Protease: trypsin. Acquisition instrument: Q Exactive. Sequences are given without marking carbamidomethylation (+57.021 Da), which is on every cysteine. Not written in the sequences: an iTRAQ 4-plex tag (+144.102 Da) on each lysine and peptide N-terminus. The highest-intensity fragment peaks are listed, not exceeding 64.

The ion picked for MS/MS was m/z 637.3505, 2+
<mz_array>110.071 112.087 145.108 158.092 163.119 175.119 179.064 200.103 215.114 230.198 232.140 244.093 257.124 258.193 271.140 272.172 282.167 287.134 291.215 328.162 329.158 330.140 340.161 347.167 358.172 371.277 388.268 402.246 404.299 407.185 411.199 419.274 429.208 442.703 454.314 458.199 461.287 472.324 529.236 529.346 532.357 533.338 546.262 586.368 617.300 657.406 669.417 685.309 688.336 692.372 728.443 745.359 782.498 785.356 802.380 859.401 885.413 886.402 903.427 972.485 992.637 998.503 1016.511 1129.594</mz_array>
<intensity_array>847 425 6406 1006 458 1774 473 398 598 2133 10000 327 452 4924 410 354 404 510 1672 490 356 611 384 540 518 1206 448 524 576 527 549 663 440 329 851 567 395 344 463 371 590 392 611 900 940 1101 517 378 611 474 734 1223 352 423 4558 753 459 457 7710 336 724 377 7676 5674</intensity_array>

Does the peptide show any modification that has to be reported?
None.

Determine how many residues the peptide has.
The peptide has 12 residues.

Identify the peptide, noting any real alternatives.
IITGGAAAQDGR, probability 99%

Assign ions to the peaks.
175.119 (y1), 232.140 (y2), 347.167 (y3), 546.262 (y5), 617.300 (y6), 688.336 (y7), 745.359 (y8), 802.380 (y9), 903.427 (y10), 1016.511 (y11), 258.193 (b1), 371.277 (b2), 472.324 (b3), 529.346 (b4), 586.368 (b5), 657.406 (b6), 728.443 (b7), 158.092 (y1-NH3), 215.114 (y2-NH3), 329.158 (y3-H2O), 330.140 (y3-NH3), 458.199 (y4-NH3), 529.236 (y5-NH3), 785.356 (y9-NH3), 885.413 (y10-H2O), 886.402 (y10-NH3), 998.503 (y11-H2O), 454.314 (b3-H2O), 230.198 (a1), 200.103 (internal-AQ), 244.093 (internal-QD), 257.124 (internal-GGAA), 271.140 (internal-AAQ), 287.134 (internal-TGGA), 112.087 (imm R-NH3), 145.108 (tag ion)

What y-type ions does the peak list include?
y1, y2, y3, y5, y6, y7, y8, y9, y10 and y11.